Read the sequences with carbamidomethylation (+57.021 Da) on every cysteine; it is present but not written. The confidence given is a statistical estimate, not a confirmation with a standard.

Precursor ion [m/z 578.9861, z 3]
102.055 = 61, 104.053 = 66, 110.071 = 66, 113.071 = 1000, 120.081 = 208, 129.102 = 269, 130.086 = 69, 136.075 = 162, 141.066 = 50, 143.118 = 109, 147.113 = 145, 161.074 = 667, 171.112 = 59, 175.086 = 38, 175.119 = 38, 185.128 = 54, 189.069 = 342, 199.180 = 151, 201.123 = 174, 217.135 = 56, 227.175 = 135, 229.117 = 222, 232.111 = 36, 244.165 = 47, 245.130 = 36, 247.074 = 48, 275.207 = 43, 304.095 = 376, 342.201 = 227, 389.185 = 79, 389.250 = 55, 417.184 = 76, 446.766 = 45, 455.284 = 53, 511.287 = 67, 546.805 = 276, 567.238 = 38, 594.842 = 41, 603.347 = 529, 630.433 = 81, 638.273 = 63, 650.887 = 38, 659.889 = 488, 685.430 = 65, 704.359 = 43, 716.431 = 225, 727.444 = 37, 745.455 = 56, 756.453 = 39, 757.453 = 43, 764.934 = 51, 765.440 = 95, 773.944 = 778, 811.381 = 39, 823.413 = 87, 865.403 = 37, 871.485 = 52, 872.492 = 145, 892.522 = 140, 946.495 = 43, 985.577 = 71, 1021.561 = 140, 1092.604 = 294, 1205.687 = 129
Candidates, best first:
1) GMDLLLAEFDKINKK | 0.99
Modified residues: none; Chemical formula: C78H131N19O23S; Theoretical neutral mass: 1733.9386 Da; Mass error: -1.2 ppm; Explained intensity: 73%; Cleavages seen: 12 of 14; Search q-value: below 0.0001; Order taken from the database: G1-M2, K11-I12
Ion assignments:
102.055 = 61 [imm. E], 104.053 = 66 [imm. M], 110.071 = 66 [none], 113.071 = 1000 [none], 120.081 = 208 [imm. F], 129.102 = 269 [y1-H2O+], 130.086 = 69 [y1-NH3+], 136.075 = 162 [none], 141.066 = 50 [none], 143.118 = 109 [none], 147.113 = 145 [y1+], 161.074 = 667 [a2+], 171.112 = 59 [none], 175.086 = 38 [none], 175.119 = 38 [none], 185.128 = 54 [internal LA], 189.069 = 342 [b2+], 199.180 = 151 [internal LL-CO], 201.123 = 174 [internal DL-CO], 217.135 = 56 [none], 227.175 = 135 [internal LL], 229.117 = 222 [internal DL], 232.111 = 36 [none], 244.165 = 47 [none], 245.130 = 36 [none], 247.074 = 48 [internal MD], 275.207 = 43 [y2+], 304.095 = 376 [b3+], 342.201 = 227 [internal DLL], 389.185 = 79 [a4+], 389.250 = 55 [y3+], 417.184 = 76 [b4+], 446.766 = 45 [y7++], 455.284 = 53 [internal DLLL], 511.287 = 67 [y8++], 546.805 = 276 [y9++], 567.238 = 38 [none], 594.842 = 41 [none], 603.347 = 529 [y10++], 630.433 = 81 [y5+], 638.273 = 63 [none], 650.887 = 38 [y11-H2O++], 659.889 = 488 [y11++], 685.430 = 65 [none], 704.359 = 43 [none], 716.431 = 225 [y12++], 727.444 = 37 [y6-H2O+], 745.455 = 56 [y6+], 756.453 = 39 [none], 757.453 = 43 [none], 764.934 = 51 [y13-H2O++], 765.440 = 95 [none], 773.944 = 778 [y13++], 811.381 = 39 [none], 823.413 = 87 [none], 865.403 = 37 [none], 871.485 = 52 [none], 872.492 = 145 [none], 892.522 = 140 [y7+], 946.495 = 43 [none], 985.577 = 71 [none], 1021.561 = 140 [y8+], 1092.604 = 294 [y9+], 1205.687 = 129 [y10+]

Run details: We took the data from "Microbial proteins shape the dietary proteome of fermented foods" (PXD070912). Sample details: material: tempeh; extract: SDS lysate, S-Trap tryptic peptides. Peptides were generated by digestion with trypsin. Measured on Orbitrap Exploris 480 (HCD).